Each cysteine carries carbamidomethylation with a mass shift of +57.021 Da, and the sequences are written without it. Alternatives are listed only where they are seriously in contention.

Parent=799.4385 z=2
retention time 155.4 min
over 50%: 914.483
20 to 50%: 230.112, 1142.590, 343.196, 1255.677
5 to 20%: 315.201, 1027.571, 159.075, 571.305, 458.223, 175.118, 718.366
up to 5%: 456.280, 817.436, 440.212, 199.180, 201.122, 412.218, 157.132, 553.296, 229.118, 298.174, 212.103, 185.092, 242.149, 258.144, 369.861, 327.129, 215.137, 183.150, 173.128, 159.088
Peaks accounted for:
y9 914.483
b3 230.112
y11 1142.590
b4 343.196
y12 1255.677
a4 315.201
y10 1027.571
b2 159.075
b6 571.305
y1 175.118
y7 718.366
b5 456.280
y8 817.436
int ID-CO 201.122
b6-H2O 553.296
int ID 229.118
b3-H2O 212.103
int GAI 242.149
Shortlist:
* TGAIIDIPVGQGMLGR (confidence 99%)
Mods: none; Error: -2.1 ppm; Backbone bonds with an ion: 9 of 15; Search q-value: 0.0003; Precursor neutral mass: 1596.862 Da; Order not shown by the fragments: T1-G2, G10-G15

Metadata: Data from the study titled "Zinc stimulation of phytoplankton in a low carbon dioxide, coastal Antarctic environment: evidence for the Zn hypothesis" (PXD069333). The sample was digested using trypsin. The mass spectrometer used for acquisition was Orbitrap Fusion.